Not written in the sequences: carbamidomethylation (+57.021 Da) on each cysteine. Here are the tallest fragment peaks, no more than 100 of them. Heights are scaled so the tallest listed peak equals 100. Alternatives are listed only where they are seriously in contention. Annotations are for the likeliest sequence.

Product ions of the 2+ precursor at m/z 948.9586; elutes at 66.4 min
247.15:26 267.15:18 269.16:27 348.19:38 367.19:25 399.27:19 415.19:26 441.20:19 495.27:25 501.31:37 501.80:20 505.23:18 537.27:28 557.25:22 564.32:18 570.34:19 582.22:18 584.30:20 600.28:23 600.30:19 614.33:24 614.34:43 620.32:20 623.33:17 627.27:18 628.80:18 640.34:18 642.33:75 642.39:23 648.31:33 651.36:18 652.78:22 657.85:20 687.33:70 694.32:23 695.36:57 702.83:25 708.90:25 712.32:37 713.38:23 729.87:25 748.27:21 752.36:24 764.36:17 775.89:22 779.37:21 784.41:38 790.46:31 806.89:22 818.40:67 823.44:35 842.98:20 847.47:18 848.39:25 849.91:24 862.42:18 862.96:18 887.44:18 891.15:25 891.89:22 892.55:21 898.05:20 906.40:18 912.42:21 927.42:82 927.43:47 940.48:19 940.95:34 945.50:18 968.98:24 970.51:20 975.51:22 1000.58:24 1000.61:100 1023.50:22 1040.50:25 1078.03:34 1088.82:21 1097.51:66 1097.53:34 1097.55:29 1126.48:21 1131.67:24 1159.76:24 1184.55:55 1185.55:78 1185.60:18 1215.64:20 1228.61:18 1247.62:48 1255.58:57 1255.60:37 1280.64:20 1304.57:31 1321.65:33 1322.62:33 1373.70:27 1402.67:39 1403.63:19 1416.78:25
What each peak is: 712.32 [y6] | 927.42 [y8 +NT] | 1040.50 [y9 +I] | 1097.53 [y10 +G] | 1184.55 [y11 +S] | 1255.60 [y12 +A] | 1402.67 [y13 +F] | 348.19 [b3 +SLF] | 495.27 [b4 +F] | 642.33 [b5 +F] | 713.38 [b6 +A] | 970.51 [b9 +SGI] | 1185.60 [b11 +NT] | 1373.70 [b13 +TS] | 694.32 [y6-H2O] | 695.36 [b6-H2O] | 1185.55 [y11 M+1]
Sequences that fit:
  SLFFFASGINTTSYDAR, 99%
Mods: none | Molecular formula: C87H125N21O27 | Calculated monoisotopic mass: 1895.9054 Da | Precursor error: -1.4 ppm | Explained intensity: 24% | Cleavages seen: 9 of 16 | Taxon: Chryseobacterium nematophagum

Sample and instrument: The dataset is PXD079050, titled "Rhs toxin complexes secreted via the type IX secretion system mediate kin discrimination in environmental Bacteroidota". The biological source of the sample is Chryseobacterium nematophagum. Sample conditions: material: culture supernatant (secreted proteins); genotype: wild type; time: overnight culture; extract: TCA precipitation. The protease used was trypsin. MS used: timsTOF HT.